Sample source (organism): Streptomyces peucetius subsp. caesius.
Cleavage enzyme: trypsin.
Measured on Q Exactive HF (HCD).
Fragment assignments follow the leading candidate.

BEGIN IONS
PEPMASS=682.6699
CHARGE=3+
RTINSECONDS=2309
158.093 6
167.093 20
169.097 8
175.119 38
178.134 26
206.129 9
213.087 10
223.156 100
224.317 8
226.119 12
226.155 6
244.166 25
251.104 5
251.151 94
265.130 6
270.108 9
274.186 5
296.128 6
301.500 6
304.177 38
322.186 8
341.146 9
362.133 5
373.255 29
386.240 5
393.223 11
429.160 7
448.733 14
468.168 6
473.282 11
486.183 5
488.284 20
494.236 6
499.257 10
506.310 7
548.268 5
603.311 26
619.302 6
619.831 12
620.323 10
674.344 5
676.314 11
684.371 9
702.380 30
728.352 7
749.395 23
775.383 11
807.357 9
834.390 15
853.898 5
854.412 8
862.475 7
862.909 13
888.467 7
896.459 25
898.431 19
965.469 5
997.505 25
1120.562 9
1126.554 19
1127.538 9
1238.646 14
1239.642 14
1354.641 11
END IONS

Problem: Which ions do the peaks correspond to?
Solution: 175.119 [y1 +R] | 274.186 [y2 +V] | 373.255 [y3 +V] | 488.284 [y4 +D] | 603.311 [y5 +D] | 702.380 [y6 +V] | 896.459 [y7 +H(+57.02)] | 448.733 [y7++] | 997.505 [y8 +T] | 499.257 [y8++] | 1126.554 [y9 +E] | 1239.642 [y10 +L] | 620.323 [y10++] | 1354.641 [y11 +D] | 728.352 [y12++ +T] | 834.390 [y14++ +PD] | 862.909 [y15++ +G] | 898.431 [y16++ +A] | 251.151 [b2 +HL] | 322.186 [b3 +A] | 807.357 [b8] | 158.093 [y1-NH3] | 684.371 [y6-H2O] | 853.898 [y15-H2O++] | 304.177 [b3-H2O] | 223.156 [a2] | 213.087 [internal-PD] | 226.119 [internal-AGP] | 270.108 [internal-GPD] | 341.146 [internal-AGPD] | 429.160 [internal-PDTD]

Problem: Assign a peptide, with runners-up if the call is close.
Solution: HLAGPDTDLETH(+57.02)VDDVVR (prob. 0.90)